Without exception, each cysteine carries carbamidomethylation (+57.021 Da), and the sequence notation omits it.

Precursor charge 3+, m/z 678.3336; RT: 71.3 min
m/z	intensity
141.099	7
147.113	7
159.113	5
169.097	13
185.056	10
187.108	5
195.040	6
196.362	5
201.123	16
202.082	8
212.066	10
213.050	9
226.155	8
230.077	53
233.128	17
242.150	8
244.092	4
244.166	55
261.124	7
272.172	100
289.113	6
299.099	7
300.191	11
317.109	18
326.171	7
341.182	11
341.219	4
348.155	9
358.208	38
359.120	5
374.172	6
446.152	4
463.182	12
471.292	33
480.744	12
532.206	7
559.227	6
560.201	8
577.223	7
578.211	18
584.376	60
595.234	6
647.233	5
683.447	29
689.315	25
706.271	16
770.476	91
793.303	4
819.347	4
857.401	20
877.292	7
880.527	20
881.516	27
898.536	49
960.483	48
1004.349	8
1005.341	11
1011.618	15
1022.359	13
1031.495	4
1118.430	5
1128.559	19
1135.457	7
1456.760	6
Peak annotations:
147.113,y1
159.113,internal-SV-CO
169.097,internal-SV-H2O
187.108,internal-SV
202.082,a2
212.066,b2-H2O
213.050,b2-NH3
226.155,y2-H2O
230.077,b2
233.128,internal-PY-CO
242.150,internal-QL
244.092,internal-DQ
244.166,y2
261.124,internal-PY
289.113,a3
299.099,b3-H2O
300.191,internal-SVL
317.109,b3
341.182,y3-NH3
341.219,internal-LLN
348.155,internal-SPY
358.208,y3
359.120,internal-DDQ
446.152,internal-SDDQ
463.182,internal-PYSD
471.292,y4
560.201,b5-NH3
577.223,b5
578.211,internal-PYSDD
584.376,y5
647.233,b6-NH3
683.447,y6
706.271,internal-PYSDDQ
770.476,y7
877.292,b8-NH3
880.527,y8-H2O
881.516,y8-NH3
898.536,y8
1004.349,b9-H2O
1005.341,b9-NH3
1011.618,y9
1022.359,b9
1118.430,b10-NH3
1135.457,b10
1456.760,y13
Peptide candidates: {"DNSPYSDDQLQSVLLNPK": "99%"}
Molecular formula: C87H137N23O33
Theoretical neutral mass: 2031.9749 Da
Matched intensity: 71%
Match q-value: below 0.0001
From protein: Fatty acid synthase subunit alpha (SMACR_00841, A0A8S8ZM27)
Position in protein: 1230-1247
Protein's organism: Sordaria macrospora
Observed mass: 2031.979 Da
Order not fixed by the main ion series: D1-N2, P4-Y5, S6-Q9

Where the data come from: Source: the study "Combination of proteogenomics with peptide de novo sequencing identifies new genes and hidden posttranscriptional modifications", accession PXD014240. Organism(s): Sordaria macrospora. Digestion of the proteins employed trypsin.